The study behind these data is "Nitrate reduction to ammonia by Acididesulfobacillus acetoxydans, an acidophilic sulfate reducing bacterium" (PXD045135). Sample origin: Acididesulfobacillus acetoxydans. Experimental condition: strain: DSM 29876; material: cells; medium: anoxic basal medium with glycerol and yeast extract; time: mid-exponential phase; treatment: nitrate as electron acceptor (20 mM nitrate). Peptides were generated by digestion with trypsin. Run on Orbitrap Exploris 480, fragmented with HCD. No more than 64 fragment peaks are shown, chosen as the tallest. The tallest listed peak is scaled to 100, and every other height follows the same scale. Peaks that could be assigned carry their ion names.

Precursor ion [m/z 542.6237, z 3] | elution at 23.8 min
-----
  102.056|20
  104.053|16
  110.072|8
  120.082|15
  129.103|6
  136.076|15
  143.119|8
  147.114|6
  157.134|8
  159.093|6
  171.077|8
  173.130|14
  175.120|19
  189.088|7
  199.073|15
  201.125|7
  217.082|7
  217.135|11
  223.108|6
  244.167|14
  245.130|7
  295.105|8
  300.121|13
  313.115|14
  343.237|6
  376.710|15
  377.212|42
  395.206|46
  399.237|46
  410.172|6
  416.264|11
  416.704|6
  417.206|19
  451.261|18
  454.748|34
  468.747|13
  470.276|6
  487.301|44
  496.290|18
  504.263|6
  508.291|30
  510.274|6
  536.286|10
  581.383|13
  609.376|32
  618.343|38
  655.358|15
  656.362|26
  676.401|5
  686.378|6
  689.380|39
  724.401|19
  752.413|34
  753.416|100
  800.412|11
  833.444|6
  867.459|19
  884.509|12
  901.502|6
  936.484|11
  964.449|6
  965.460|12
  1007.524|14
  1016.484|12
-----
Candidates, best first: unknown